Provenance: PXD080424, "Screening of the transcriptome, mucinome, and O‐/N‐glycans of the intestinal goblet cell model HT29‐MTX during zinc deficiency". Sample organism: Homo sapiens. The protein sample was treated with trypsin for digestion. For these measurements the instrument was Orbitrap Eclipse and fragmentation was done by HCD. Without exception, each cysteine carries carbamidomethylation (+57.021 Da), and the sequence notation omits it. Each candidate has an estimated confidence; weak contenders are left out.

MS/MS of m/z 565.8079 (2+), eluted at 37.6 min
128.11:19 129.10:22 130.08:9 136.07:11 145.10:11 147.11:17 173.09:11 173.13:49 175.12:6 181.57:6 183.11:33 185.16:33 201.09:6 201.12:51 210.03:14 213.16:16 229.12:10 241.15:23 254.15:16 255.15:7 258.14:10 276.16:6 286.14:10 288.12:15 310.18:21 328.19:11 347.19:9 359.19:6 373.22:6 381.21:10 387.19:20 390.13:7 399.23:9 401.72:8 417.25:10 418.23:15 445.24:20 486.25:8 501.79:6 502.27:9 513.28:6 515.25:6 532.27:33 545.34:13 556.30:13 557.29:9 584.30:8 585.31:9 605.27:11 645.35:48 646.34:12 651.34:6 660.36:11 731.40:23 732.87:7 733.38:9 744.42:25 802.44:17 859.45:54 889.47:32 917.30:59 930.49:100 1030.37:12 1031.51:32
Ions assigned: 147.11 y1 | 276.16 y2 | 347.19 y3 | 418.23 y4 | 532.27 y5 | 645.35 y6 | 744.42 y7 | 859.45 y8 | 930.49 y9 | 201.12 b2 | 387.19 b4 | 486.25 b5 | 129.10 y1-H2O | 130.08 y1-NH3 | 258.14 y2-H2O | 515.25 y5-NH3 | 183.11 b2-H2O | 254.15 b3-H2O | 173.13 a2 | 557.29 precursor-NH3^2 | 145.10 TA-CO internal | 173.09 TA internal | 185.16 VI-CO internal | 201.09 AE internal | 213.16 VI internal | 286.14 ADV internal | 288.12 TAD internal | 328.19 DVI internal
Proposed peptide: VTADVINAAEK - 99%
Modified residues: none | Elemental formula: C48H83N13O18 | Calculated monoisotopic mass: 1129.5979 Da | Precursor mass error: +3.0 ppm | Explained intensity: 57% | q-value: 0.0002 | Source protein: D-3-phosphoglycerate dehydrogenase (PHGDH, O43175) | Protein positions: 59-69 | Taxon: Homo sapiens | Stretches of unproven order: V1-T2